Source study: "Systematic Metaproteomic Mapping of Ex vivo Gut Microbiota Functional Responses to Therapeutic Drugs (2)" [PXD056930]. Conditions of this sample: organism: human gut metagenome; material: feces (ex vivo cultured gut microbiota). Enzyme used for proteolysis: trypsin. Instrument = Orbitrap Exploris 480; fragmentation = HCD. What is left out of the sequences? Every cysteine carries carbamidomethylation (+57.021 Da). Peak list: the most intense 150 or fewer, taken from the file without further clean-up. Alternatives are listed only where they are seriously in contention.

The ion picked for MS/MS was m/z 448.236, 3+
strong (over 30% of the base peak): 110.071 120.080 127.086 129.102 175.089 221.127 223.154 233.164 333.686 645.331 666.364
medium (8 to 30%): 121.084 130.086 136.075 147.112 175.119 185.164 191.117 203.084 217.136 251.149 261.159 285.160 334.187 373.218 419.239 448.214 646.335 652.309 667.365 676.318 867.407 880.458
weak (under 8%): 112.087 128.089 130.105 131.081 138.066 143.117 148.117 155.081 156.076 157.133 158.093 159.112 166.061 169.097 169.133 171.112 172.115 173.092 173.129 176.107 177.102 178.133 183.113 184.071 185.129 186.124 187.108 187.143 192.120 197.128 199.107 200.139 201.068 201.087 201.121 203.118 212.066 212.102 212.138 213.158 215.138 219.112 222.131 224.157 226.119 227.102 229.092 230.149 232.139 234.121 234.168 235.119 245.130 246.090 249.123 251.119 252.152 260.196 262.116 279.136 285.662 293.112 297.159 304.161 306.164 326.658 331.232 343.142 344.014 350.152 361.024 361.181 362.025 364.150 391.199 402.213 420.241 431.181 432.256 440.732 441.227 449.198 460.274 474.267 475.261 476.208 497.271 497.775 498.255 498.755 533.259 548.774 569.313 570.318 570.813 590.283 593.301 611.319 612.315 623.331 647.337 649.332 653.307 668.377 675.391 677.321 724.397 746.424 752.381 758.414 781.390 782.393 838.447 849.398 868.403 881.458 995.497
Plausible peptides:
#1 AMFIVDPHKER [firm]
Mods: none
Elemental formula: C60H95N17O16S
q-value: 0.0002
Annotation: 110.071 (immonium H), 112.087 (immonium R-NH3), 120.080 (immonium F), 121.084 (immonium F 13C), 158.093 (y1-NH3), 175.089 (a2), 175.119 (y1), 203.084 (b2), 285.160 (y4(2+)), 285.662 (y4(2+) 13C), 304.161 (y2), 333.686 (y5(2+)), 334.187 (y5(2+) 13C), 350.152 (b3), 391.199 (y6(2+)), 432.256 (y3), 440.732 (y7(2+)), 497.271 (y8(2+)), 497.775 (y8(2+) 13C), 569.313 (y4), 570.318 (y4 13C), 570.813 (y9(2+)), 649.332 (y5-NH3), 666.364 (y5), 667.365 (y5 13C), 781.390 (y6), 782.393 (y6 13C), 880.458 (y7), 881.458 (y7 13C)
Likely interfering peptide: TFTKDEYEALK (3+), giving 147.112 (y1), 249.123 (b2), 260.196 (y2), 331.232 (y3), 460.274 (y4), 752.381 (y6), 867.407 (y7), 995.497 (y8)